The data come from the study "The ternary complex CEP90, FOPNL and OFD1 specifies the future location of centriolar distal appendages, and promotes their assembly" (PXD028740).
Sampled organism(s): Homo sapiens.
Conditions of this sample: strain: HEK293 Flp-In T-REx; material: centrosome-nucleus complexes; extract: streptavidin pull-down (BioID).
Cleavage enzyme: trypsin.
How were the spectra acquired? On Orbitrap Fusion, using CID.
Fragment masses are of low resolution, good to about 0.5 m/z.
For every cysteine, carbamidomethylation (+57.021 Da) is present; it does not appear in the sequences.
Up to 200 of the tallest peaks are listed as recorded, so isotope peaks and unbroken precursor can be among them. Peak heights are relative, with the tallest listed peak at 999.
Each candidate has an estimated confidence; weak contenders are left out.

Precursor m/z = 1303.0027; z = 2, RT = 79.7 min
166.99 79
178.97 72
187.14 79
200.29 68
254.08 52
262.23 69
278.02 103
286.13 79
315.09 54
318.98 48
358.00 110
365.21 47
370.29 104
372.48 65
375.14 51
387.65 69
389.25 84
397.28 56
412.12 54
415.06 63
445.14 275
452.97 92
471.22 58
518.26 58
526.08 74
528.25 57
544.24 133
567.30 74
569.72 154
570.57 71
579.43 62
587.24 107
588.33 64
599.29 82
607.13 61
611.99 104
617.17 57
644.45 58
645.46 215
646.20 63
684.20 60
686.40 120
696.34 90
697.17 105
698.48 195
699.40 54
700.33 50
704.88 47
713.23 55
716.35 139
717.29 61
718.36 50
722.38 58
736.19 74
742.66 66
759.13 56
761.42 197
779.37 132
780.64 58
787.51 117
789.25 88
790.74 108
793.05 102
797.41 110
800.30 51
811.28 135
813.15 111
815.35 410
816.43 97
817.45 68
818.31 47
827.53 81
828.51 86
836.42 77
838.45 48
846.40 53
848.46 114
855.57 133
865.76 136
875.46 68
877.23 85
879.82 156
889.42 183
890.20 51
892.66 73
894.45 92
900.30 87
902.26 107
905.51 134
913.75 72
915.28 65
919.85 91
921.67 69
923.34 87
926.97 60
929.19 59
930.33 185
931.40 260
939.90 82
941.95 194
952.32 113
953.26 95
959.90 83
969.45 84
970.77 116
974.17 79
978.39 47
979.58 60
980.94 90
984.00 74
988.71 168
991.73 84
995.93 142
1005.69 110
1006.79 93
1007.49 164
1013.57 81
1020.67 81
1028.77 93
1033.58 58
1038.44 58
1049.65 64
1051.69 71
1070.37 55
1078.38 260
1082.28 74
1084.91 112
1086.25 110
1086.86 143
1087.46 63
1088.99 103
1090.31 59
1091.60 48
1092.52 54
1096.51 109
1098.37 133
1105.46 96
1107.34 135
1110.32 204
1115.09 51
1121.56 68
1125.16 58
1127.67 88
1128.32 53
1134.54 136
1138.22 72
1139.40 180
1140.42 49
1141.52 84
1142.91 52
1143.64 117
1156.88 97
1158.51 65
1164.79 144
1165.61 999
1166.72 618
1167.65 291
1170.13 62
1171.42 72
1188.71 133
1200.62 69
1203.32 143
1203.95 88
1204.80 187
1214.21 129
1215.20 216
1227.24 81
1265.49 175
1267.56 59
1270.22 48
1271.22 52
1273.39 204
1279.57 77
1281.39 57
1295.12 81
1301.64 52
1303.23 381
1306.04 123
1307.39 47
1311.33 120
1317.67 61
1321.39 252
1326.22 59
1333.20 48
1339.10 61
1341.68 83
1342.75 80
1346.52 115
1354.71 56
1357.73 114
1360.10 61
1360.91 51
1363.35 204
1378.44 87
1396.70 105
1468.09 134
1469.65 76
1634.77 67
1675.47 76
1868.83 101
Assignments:
y1 178.97
b2 187.14
y2 278.02
b4 445.14
b5-H2O 526.08
b5 544.24
y4 567.30
a6 617.17
b7 716.35
b7 isotope 717.29
a8 787.51
b8-H2O 797.41
b8 815.35
b8 isotope 816.43
b9 930.33
b10-H2O 969.45
y16++ 980.94
y8 1110.32
b12 1279.57
y13 1675.47
Possible peptides: {"GEEEVTAVDGYETDHQDYCEVC": 0.90}
Modifications: only the fixed ones
Monoisotopic mass: 2603.9904 Da
Precursor mass error: +0.2 ppm
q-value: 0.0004
Source protein: Chromodomain-helicase-DNA-binding protein 4 (CHD4, Q14839)
Protein's organism: Homo sapiens
Observed mass: 2603.991 Da
Specificity: one end was not made by the enzyme
Stretches of unproven order: G1-E2, G10-E12, T13-D14, H15-Y18, C19-E20